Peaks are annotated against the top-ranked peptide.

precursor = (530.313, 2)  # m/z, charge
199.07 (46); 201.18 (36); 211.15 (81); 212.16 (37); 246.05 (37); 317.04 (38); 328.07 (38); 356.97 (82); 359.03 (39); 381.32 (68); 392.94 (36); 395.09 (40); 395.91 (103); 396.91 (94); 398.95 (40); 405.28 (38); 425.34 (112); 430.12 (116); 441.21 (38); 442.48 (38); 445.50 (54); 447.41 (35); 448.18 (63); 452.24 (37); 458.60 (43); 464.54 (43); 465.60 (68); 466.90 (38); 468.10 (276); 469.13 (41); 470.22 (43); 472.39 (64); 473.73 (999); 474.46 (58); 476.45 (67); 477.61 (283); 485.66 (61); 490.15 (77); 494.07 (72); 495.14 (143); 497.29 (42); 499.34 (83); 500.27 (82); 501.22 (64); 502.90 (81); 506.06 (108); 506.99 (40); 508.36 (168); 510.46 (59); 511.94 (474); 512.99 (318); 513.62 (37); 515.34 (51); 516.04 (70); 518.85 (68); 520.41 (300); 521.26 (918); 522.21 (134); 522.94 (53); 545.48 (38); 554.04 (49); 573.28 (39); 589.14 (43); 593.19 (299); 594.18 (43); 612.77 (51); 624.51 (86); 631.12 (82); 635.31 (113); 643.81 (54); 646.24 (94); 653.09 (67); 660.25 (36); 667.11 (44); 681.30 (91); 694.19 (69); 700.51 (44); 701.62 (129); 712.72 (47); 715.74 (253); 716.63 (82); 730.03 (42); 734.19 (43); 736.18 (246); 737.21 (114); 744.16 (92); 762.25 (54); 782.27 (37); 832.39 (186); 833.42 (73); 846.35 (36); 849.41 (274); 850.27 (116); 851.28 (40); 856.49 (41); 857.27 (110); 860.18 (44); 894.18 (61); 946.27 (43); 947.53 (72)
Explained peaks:
| m/z | ion |
|---|---|
| 246.05 | y2 |
| 506.06 | y4 |
| 635.31 | y5 |
| 736.18 | y6 |
| 849.41 | y7 |
| 473.73 | y8++ |
| 211.15 | b2 |
| 832.39 | y7-NH3 |
| 425.34 | b4 or y7++ |
| 521.26 | parent-H2O++ |
| 506.99 | y4 M+1 |
| 737.21 | y6 M+1 |
| 833.42 | y7-NH3 M+1 |
| 850.27 | y7 M+1 |
Shortlist:
- LPLTELFAR (99%)
Chemical formula: C50H82N12O13
Calculated monoisotopic mass: 1058.6124 Da
Explained intensity: 33%
Bonds covered: 6 of 8
Protein match: mitochondrial processing peptidase (KP509_02G110100, A0A8T2VL33)
Position in protein: 442-450
Neutral mass: 1058.611 Da

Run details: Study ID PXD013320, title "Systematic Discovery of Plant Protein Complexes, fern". Species sampled: Ceratopteris richardii. Native protein complexes of fern (Ceratopteris richardii) frond extract were separated by size exclusion chromatography to profile co-fractionating proteins. Runs are consecutive fractions of a single separation, with no treatment comparison. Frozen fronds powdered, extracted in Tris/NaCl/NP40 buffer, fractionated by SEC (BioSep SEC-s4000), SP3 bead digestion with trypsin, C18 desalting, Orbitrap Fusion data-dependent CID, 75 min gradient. The sample: run type: fraction series; material: frond extract; extract: native extract, size exclusion chromatography. Enzymatic digestion was performed using trypsin. Acquired on Orbitrap Fusion. Fragments were measured at unit resolution, so match them within 0.5 m/z.